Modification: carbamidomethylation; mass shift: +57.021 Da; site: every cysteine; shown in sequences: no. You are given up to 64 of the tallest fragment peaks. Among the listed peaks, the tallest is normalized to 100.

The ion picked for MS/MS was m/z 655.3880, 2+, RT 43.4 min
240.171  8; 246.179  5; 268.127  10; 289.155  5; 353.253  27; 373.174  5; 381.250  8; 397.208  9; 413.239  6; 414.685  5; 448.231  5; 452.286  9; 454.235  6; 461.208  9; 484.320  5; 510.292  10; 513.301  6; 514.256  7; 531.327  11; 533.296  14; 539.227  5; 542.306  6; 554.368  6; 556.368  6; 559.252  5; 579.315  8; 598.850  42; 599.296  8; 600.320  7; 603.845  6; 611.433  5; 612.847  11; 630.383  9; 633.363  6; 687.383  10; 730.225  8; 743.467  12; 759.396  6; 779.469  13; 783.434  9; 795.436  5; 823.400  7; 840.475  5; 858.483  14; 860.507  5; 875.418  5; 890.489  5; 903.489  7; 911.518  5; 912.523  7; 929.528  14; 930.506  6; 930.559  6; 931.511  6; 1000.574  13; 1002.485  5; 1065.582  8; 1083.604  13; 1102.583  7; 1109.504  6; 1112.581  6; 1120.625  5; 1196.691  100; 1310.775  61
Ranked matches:
  LIT[Dehydrated]AADLVEGVVK, 90%
Modified residues: dehydration on T3 | Calculated monoisotopic mass: 1308.7653 Da | Precursor mass error: -2.9 ppm | Explained intensity: 44% | Protein: Tyrosine--tRNA ligase (tyrS, B8GWL9) | Residues: 393-405 | Organism: Caulobacter vibrioides | Neutral mass: 1308.761 Da
Fragment assignments:
240.171  8 = unassigned; 246.179  5 = y2; 268.127  10 = unassigned; 289.155  5 = unassigned; 353.253  27 = a4; 373.174  5 = unassigned; 381.250  8 = b4; 397.208  9 = unassigned; 413.239  6 = unassigned; 414.685  5 = unassigned; 448.231  5 = unassigned; 452.286  9 = b5; 454.235  6 = unassigned; 461.208  9 = unassigned; 484.320  5 = unassigned; 510.292  10 = unassigned; 513.301  6 = y5-H2O; 514.256  7 = unassigned; 531.327  11 = unassigned; 533.296  14 = y11-H2O++; 539.227  5 = unassigned; 542.306  6 = y11++; 554.368  6 = unassigned; 556.368  6 = unassigned; 559.252  5 = unassigned; 579.315  8 = unassigned; 598.850  42 = y12++; 599.296  8 = unassigned; 600.320  7 = unassigned; 603.845  6 = unassigned; 611.433  5 = unassigned; 612.847  11 = unassigned; 630.383  9 = y6; 633.363  6 = unassigned; 687.383  10 = unassigned; 730.225  8 = unassigned; 743.467  12 = y7; 759.396  6 = unassigned; 779.469  13 = b8; 783.434  9 = unassigned; 795.436  5 = unassigned; 823.400  7 = unassigned; 840.475  5 = y8-H2O; 858.483  14 = unassigned; 860.507  5 = unassigned; 875.418  5 = unassigned; 890.489  5 = unassigned; 903.489  7 = unassigned; 911.518  5 = y9-H2O; 912.523  7 = unassigned; 929.528  14 = y9; 930.506  6 = unassigned; 930.559  6 = unassigned; 931.511  6 = unassigned; 1000.574  13 = y10; 1002.485  5 = unassigned; 1065.582  8 = unassigned; 1083.604  13 = y11; 1102.583  7 = unassigned; 1109.504  6 = unassigned; 1112.581  6 = unassigned; 1120.625  5 = unassigned; 1196.691  100 = y12; 1310.775  61 = unassigned

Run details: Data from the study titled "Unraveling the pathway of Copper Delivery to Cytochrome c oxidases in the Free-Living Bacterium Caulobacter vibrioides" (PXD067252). The sample was prepared from Caulobacter vibrioides NA1000. The sample: strain: NA1000; material: whole cells. enzyme=trypsin. Measured on timsTOF Pro.